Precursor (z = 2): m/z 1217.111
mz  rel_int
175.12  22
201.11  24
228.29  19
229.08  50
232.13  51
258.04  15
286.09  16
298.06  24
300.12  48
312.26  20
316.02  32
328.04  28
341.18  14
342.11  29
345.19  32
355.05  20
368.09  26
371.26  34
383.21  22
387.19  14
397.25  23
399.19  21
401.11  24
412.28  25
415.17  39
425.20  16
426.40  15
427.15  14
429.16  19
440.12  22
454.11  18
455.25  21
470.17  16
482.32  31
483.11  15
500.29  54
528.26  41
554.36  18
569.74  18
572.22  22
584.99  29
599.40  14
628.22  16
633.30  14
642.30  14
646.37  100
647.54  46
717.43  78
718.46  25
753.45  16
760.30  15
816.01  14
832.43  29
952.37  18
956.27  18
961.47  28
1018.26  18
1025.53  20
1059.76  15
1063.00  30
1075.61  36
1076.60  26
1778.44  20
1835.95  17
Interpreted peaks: 646.37 (y6+); 717.43 (y7+); 500.29 (a5+); 232.13 (y2+); 229.08 (b2+); 300.12 (b3+); 647.54 (y6+ isotope); 528.26 (b5+); 415.17 (b4+); 1075.61 (y10+); 345.19 (y3+); 832.43 (y8+); 961.47 (y9+); 1076.60 (y10+ isotope); 718.46 (y7+ isotope); 201.11 (a2+); 397.25 (b4-H2O+); 175.12 (y1+); 753.45 (b8+); 387.19 (a4+); 599.40 (b6+)
Putative IDs:
- VEADLAGPMLYVVNEDAPGFIGR (prob. 0.99)
Monoisotopic mass: 2432.2046 Da
Intensity explained: 48%
Backbone bonds with an ion: 14 of 22
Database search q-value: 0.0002
Neutral mass: 2432.207 Da
Order not shown by the fragments: V1-E2, G7-P8, M9-V13, P18-F20

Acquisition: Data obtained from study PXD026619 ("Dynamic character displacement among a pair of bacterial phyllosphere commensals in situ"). Species in the dataset: Rhizobium sp. Leaf68 and Sphingomonas sp. Leaf257. The sample was digested using trypsin. Data were collected with HCD fragmentation on Orbitrap Fusion. Low-resolution MS/MS; allow 0.5 m/z on fragment masses.